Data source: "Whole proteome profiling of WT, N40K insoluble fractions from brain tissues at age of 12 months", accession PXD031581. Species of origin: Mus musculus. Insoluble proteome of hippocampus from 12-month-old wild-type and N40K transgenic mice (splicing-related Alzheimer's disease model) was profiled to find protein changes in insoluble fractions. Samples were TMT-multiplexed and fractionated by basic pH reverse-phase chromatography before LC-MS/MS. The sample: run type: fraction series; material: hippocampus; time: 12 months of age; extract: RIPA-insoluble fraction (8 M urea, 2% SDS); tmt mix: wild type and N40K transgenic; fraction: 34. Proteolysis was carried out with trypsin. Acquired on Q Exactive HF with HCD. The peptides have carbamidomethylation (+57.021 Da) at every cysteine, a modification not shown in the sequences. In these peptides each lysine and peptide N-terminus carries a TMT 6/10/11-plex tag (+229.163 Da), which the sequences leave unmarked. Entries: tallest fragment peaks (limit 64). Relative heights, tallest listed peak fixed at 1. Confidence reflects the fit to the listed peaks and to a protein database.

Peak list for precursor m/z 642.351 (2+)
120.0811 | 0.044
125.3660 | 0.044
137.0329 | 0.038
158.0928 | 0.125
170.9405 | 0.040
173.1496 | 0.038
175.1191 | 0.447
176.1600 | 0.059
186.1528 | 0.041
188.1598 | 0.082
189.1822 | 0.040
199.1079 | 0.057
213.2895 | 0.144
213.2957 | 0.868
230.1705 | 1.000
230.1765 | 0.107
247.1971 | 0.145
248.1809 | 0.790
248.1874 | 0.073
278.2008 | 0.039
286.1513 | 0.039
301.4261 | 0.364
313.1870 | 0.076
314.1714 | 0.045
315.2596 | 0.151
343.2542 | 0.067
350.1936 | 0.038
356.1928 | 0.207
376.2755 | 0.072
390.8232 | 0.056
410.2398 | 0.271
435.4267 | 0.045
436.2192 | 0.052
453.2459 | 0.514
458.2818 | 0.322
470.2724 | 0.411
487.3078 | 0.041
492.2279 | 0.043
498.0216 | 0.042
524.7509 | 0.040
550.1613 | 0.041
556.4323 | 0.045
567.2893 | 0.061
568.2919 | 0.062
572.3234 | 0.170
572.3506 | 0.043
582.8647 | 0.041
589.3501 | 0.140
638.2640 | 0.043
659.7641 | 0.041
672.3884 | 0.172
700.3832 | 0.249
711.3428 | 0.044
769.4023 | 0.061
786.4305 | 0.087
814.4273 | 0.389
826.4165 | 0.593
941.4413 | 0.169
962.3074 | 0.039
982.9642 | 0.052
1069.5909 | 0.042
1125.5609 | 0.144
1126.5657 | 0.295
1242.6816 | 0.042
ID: LDGGQNPPTR
Certainty: secure, 99%
Modifications: only the fixed ones
Calculated monoisotopic mass: 1282.6833 Da
Cleavages seen: 7 of 9
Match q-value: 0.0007
Source protein: PWWP domain-containing DNA repair factor 3A (Pwwp3a, Q6DID5)
Location: 298-307
Stretches of unproven order: P7-T9
Annotation:
- 175.1191: y1
- 470.2724: y4
- 769.4023: y7
- 826.4165: y8
- 941.4413: y9
- 343.2542: b1
- 458.2818: b2
- 572.3234: b4
- 700.3832: b5
- 814.4273: b6
- 158.0928: y1-NH3
- 356.1928: y3-NH3
- 453.2459: y4-NH3
- 567.2893: y5-NH3
- 315.2596: a1
- 487.3078: a3
- 672.3884: a5
- 786.4305: a6
- 230.1705: intact tag